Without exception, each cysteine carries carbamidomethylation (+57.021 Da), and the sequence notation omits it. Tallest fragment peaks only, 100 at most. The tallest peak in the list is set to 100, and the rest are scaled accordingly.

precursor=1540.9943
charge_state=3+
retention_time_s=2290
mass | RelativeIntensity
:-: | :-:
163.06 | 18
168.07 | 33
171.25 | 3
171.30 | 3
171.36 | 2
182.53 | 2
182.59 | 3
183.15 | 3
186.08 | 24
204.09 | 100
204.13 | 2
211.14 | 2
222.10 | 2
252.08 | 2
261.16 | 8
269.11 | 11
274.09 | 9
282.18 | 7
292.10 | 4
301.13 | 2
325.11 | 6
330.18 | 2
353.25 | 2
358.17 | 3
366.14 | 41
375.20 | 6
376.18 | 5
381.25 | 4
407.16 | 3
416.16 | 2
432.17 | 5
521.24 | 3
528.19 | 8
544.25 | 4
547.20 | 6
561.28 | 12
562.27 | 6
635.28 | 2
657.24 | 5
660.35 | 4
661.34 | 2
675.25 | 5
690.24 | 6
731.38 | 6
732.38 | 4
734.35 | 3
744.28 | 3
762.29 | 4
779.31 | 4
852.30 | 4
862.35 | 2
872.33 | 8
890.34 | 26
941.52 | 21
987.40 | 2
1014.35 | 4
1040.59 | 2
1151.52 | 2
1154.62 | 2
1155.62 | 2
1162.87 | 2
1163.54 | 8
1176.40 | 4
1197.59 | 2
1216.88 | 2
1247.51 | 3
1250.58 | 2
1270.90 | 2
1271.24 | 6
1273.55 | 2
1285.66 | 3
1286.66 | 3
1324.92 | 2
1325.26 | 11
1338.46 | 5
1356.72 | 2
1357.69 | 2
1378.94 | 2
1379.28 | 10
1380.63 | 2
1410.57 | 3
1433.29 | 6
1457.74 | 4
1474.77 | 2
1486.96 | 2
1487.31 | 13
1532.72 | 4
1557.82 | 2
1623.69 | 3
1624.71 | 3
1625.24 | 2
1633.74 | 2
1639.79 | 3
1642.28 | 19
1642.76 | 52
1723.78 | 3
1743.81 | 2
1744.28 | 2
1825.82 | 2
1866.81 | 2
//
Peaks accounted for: 204.13 = y2 +GK, 261.16 = y3 +G, 375.20 = y4 +N, 561.28 = y5 +W, 660.35 = y6 +V, 731.38 = y7 +A, 941.52 = y9 +PI, 1040.59 = y10 +V, 1154.62 = y11 +N, 1285.66 = y12 +M, 1356.72 = y13 +A, 1457.74 = y14 +T, 269.11 = b2 +MH, 432.17 = b3 +Y, 547.20 = b4 +D, 675.25 = b5 +Q, 762.29 = b6 +S, 890.34 = b7 +Q, 987.40 = b8 +P, 1247.51 = b10 +PY, 1410.57 = b11 +Y, 1623.69 = b13 +NV, 358.17 = y4-17, 544.25 = y5-17, 744.28 = b6-18, 872.33 = b7-18, 862.35 = a7, 168.07 = oxonium HexNAc-2H2O, 186.08 = oxonium HexNAc-H2O, 204.09 = oxonium HexNAc, 366.14 = oxonium HexHexNAc, 528.19 = oxonium Hex2HexNAc, 1162.87 = Y2^3+, 1216.88 = Y3^3+, 1270.90 = Y4^3+, 1324.92 = Y5^3+, 1743.81 = Y2^2+, 183.15 = int PI-28, 211.14 = int PI, 282.18 = int PIA, 301.13 = int HY, 381.25 = int VPIA, 416.16 = int HYD, 521.24 = int PPYY, 635.28 = int PPYYN, 734.35 = int PPYYNV, 1155.62 = y11 isotope, 1271.24 = Y4^3+ isotope, 1286.66 = y12 isotope
Matches: {"MHYDQSQPPYYNVTAMNVPIAVWNGGK plus an N-glycan near 1541 Da; its composition is open": 0.90}
Measured neutral mass: 4619.961 Da

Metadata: The digestion used trypsin. The spectra were recorded with HCD fragmentation.